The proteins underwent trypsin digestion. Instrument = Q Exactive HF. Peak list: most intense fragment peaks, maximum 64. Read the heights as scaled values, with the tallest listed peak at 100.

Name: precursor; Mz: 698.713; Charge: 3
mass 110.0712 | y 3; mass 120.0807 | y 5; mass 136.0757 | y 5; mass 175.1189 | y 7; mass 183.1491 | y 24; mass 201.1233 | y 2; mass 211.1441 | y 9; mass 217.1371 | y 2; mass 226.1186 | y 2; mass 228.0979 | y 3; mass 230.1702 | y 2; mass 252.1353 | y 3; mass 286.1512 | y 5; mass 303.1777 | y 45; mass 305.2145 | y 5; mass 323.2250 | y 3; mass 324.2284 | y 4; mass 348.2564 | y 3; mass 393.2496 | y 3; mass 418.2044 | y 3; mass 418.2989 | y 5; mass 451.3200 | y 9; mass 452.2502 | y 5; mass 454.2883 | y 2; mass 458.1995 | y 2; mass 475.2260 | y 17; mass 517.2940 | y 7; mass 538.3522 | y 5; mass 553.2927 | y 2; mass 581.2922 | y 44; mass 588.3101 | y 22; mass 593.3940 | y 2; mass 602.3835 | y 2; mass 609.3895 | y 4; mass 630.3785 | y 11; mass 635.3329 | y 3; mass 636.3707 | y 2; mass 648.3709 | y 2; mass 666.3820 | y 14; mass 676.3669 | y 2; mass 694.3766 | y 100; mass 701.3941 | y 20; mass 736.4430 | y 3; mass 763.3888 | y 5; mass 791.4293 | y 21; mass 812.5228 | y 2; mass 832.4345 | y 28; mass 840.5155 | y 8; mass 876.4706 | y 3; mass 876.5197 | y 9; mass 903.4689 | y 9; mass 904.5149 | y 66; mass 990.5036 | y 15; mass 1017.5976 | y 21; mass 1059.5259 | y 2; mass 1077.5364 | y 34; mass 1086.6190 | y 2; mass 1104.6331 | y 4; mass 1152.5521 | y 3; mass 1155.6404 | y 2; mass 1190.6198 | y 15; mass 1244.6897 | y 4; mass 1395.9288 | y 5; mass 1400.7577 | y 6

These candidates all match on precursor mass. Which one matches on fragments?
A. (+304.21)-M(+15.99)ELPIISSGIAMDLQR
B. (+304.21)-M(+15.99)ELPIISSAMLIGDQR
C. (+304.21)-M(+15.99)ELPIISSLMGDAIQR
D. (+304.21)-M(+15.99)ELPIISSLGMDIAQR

Chosen: B ((+304.21)-M(+15.99)ELPIISSAMLIGDQR). b and y ions that find a matching peak: 14 for A, 19 for B, 14 for C and 14 for D.

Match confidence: 99%
Peak annotations:
| m/z | ion |
|---|---|
| 694.3766 | b(3) |
| 904.5149 | b(5) |
| 303.1777 | y(2) |
| 581.2922 | b(2) |
| 1077.5364 | y(10) |
| 832.4345 | y(7) |
| 183.1491 | int. LP-28 |
| 588.3101 | y(5) |
| 791.4293 | b(4) |
| 1017.5976 | b(6) |
| 701.3941 | y(6) |
| 475.2260 | y(4) |
| 990.5036 | y(9) |
| 1190.6198 | y(11) |
| 666.3820 | a(3) |
| 630.3785 | b(3)-64 |
| 876.5197 | a(5) |
| 211.1441 | int. LP |
| 903.4689 | y(8) |
| 840.5155 | b(5)-64 |
| 517.2940 | b(2)-64 |
| 175.1189 | y(1) |
| 1400.7577 | y(13) |
| 452.2502 | b(1) |
| 286.1512 | y(2)-17 |
| 305.2145 | whole tag |
| 1104.6331 | b(7) |
| 1244.6897 | b(9)-18 |
| 324.2284 | int. LPI |
| 418.2044 | y(3) |
| 1059.5259 | y(10)-18 |
| 553.2927 | a(2) |
| 1086.6190 | b(7)-18 |
| 458.1995 | y(4)-17 |
| 201.1233 | int. IS |
| 676.3669 | b(3)-18 |